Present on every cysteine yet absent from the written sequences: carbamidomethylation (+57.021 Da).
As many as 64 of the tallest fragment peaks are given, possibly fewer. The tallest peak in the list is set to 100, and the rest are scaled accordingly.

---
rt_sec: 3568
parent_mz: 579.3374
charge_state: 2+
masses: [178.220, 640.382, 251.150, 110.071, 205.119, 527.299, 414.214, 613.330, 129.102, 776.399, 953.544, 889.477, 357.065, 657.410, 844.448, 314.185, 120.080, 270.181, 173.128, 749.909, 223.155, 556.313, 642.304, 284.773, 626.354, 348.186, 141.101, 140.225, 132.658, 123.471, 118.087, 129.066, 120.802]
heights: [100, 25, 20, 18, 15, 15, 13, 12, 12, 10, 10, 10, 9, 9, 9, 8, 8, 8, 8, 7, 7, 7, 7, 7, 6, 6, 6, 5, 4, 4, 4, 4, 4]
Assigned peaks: immonium H 110.071, y1 118.087, y2 205.119, a2 223.155, b2 251.150, b3 414.214, b4 527.299, b5 640.382, b7 953.544
Top candidate: HLYILK[GG]ASV (near certain)
Modifications: a diglycine remnant of ubiquitin on K6; Monoisotopic mass: 1156.6604 Da; Bond coverage: 6 of 8; Protein match: Schlafen family member 5 (SLFN5, Q08AF3); Location: 883-891; Neutral mass: 1156.660 Da; Stretches of unproven order: H1-L2, K6-A7

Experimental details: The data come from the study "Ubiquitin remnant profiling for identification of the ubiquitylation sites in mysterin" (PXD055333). Sample origin: Homo sapiens. Recorded for this sample: strain: HEK293T; material: cells; genotype: mysterin RING finger and ATPase mutant (H4014N/K2426A/K2775A) overexpression; extract: K-ε-GG ubiquitin remnant peptide enrichment. Cleavage enzyme: trypsin. Fragmentation: HCD; instrument: Orbitrap Fusion Lumos.